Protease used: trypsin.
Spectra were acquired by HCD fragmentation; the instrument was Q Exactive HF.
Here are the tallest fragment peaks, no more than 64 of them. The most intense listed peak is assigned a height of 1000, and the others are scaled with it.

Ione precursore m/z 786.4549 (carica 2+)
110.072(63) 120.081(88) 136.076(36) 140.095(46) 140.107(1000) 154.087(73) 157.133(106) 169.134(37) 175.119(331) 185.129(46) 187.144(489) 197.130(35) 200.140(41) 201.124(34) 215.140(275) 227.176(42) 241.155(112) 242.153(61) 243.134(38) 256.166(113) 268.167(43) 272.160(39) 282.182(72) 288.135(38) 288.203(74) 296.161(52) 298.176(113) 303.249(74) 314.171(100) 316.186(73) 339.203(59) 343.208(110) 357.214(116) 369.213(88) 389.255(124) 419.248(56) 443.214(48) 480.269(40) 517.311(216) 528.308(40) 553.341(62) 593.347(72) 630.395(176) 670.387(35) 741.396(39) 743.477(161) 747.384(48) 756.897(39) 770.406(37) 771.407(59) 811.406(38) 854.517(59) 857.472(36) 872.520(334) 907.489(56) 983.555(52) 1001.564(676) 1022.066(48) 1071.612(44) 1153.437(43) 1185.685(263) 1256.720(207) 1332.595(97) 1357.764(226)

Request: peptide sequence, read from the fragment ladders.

The precursor at m/z 786.4549 with charge 2+ has a neutral mass of 1570.895 Da.

y series, C-terminal residue first, counted from water plus a proton (19.018):
y1 175.119: +156.101 = R
y2 288.203: +113.084 = L/I
y3 389.255: +101.052 = T
y4 517.311: +128.056 = Q
y5 630.395: +113.084 = L/I
y6 743.477: +113.082 = L/I
y7 872.520: +129.043 = E
y8 1001.564: +129.044 = E
y? 1185.685: +184.121 = a gap that may be A + L/I (this step gives no order)
y? 1256.720: +71.035 = A
y? 1357.764: +101.044 = T
Interval from the last y ion to the full peptide (MH+): 214.14 = a gap that may be L/I + T (this step gives no order)

Take a proton (1.007) as the start and read the b series from the N-terminus:
b2 215.140: +214.133 = a gap that may be L/I + T (this step gives no order)
b3 316.186: +101.046 = T

These steps get as far as (214.133 Da)TA(184.121 Da)EELLQTLR, leaving the gaps open. L = Leu or Ile.

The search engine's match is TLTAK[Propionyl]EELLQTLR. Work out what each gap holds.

214.133: TL, 214.132 by calculation
184.121: K[Propionyl], 184.121 by calculation
Its calculated mass is 1570.893 Da, and the precursor gives 1570.895.

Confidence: fairly high
Interpreted peaks: y1 175.12, a2 187.14, b2-H2O 197.13, b2 215.14, internal-LL 227.18, internal-EL 243.13, internal-AK[Propionyl] 256.17, y2 288.20, internal-K[Propionyl]E-H2O 296.16, b3-H2O 298.18, internal-K[Propionyl]E 314.17, b3 316.19, internal-TAK[Propionyl]-H2O 339.20, internal-TAK[Propionyl] 357.21, b4-H2O 369.21, y3 389.26, internal-K[Propionyl]EE 443.21, y4 517.31, b9(2+) 528.31, b5-H2O 553.34, y9(2+) 593.35, y5 630.40, y11-H2O(2+) 670.39, y6 743.48, y7-H2O 854.52, y7 872.52, y8-H2O 983.56, y8 1001.56, y9 1185.69, y10 1256.72, y11 1357.76